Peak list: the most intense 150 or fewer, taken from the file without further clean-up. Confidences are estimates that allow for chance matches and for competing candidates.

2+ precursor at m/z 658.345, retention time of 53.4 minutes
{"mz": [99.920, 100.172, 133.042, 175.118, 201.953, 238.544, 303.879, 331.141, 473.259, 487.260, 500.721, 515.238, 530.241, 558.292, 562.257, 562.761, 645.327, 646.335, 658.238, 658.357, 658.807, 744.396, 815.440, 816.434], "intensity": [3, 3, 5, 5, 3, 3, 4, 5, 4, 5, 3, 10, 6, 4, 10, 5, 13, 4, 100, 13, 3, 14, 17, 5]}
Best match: LGC(cam)GLAVSAPGSAR (99%)
Chemical formula: C54H94N18O18S
Theoretical neutral mass: 1314.6714 Da
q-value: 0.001
Neutral mass: 1314.675 Da
Order not fixed by the main ion series: L1-C3, G4-L5, P10-A13
Assigned peaks: 175.118 -> y1 | 487.260 -> y5 | 558.292 -> y6 | 645.327 -> y7 | 744.396 -> y8 | 815.440 -> y9 | 331.141 -> b3 | 133.042 -> Imm-C(cam) | 646.335 -> y7 iso1

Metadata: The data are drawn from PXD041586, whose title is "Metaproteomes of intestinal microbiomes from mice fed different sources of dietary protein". The sample was digested using trypsin. Measured on Q Exactive HF (HCD).